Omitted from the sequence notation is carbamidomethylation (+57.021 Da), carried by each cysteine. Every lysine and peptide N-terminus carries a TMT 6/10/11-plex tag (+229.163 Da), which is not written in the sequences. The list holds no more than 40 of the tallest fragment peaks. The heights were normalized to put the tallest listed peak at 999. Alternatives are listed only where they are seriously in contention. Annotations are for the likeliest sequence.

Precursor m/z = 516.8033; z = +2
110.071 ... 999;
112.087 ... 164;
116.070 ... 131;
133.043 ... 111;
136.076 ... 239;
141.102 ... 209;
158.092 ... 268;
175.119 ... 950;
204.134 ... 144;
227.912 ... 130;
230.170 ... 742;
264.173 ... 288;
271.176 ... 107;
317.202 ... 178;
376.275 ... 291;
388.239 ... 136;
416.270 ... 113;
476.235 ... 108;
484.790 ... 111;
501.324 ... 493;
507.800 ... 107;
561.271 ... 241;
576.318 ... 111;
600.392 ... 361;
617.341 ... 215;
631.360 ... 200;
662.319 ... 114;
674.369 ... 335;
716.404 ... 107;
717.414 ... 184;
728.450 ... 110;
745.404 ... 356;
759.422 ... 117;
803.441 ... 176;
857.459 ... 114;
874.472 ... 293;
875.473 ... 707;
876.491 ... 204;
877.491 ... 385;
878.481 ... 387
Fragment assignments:
175.119,y1
716.404,y7
317.202,b1
416.270,b2
617.341,b4
674.369,b5
745.404,b6
158.092,y1-NH3
271.176,y2-NH3
717.414,a6
507.800,prec-H2O^2+
112.087,R-NH3 immonium
230.170,tag ion
Call: SVSNGALR
Reliability: very high, 99%
Modified residues: only the fixed ones; Monoisotopic mass: 1031.5926 Da; Intensity explained: 36%; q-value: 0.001; Protein: Tyrosine-protein phosphatase non-receptor type 14 (PTPN14, Q15678); Species: Homo sapiens; Observed mass: 1031.592 Da; Order not shown by the fragments: S3-N4

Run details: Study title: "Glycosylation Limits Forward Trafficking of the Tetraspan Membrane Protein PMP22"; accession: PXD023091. Origin (species): Homo sapiens. The study asks how N-glycosylation and ER quality control factors limit plasma membrane trafficking of PMP22 and its Charcot-Marie-Tooth disease variants. Myc-tagged wild type, glycosylation-deficient N41Q and unstable L16P PMP22 were expressed in HEK293 cells and co-immunoprecipitated with anti-myc beads; interacting proteins were quantified by TMT 6-plex against mock (untagged) controls. Sample details: strain: HEK293; material: cell lysate; treatment: anti-myc co-immunoprecipitation (PMP22 bait); extract: anti-myc immunoprecipitate; method: TMT 6-plex, MudPIT LC-MS/MS. The peptides result from digestion with trypsin. Precursor fragmentation: HCD.